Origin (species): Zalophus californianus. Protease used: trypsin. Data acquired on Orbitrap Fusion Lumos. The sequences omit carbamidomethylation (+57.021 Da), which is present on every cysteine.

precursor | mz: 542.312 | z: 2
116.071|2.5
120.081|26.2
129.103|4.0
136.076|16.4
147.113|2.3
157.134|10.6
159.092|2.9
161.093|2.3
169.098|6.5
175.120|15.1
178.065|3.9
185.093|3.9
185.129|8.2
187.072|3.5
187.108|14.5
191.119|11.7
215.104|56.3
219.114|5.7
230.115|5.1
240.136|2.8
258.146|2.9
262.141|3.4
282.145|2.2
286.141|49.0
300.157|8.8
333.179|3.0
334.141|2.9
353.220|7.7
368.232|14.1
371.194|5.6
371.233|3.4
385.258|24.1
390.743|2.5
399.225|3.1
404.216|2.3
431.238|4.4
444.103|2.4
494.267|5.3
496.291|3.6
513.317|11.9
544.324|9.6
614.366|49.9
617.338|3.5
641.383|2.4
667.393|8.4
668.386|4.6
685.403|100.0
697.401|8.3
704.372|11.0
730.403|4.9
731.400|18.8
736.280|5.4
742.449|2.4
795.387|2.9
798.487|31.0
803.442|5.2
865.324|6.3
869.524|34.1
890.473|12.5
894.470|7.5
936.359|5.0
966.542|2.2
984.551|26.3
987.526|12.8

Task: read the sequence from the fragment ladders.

The neutral mass of the precursor (m/z 542.312, 2+) is 1082.609 Da.

y series, C-terminal residue first, counted from water plus a proton (19.018):
y1 175.120: +156.102 = R
y3 385.258: +210.138 = maybe L/I + P; order not shown
y4 513.317: +128.059 = Q
y5 614.366: +101.049 = T
y6 685.403: +71.037 = A
y7 798.487: +113.084 = L/I
y8 869.524: +71.037 = A
y9 984.551: +115.027 = D
Between the last y ion and the whole peptide (MH+): 99.07 = V

Starting from a proton (1.007), the b series reads from the N-terminus:
b2 215.104: +214.097 = maybe D + V; order not shown
b3 286.141: +71.037 = A
b4 399.225: +113.084 = L/I

Partial sequence: VDALATQ[gap 210.138]R. L stands for leucine or isoleucine, which have the same mass.

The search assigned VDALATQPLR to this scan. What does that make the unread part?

Gap 210.138 -> PL (210.137)
Peptide mass: 1082.608 Da (calculated).

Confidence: confident, 99%
Annotated peaks: y_6 at 685.403, b_2 at 215.104, y_5 at 614.366, b_3 at 286.141, y_8 at 869.524, y_7 at 798.487, y_9 at 984.551, y_3 at 385.258, y_1 at 175.120, a_2 at 187.108, y_3-NH3 at 368.232, y_4 at 513.317, int AL-CO at 157.134, int DAL at 300.157, y_6-H2O at 667.393, int AL at 185.129, int DALA at 371.194, int TQ at 230.115, y_4-NH3 at 496.291, int DA at 187.072, a_4 at 371.233, b_4 at 399.225, a_3 at 258.146, y_7-H2O 2+ at 390.743, y_9-H2O at 966.542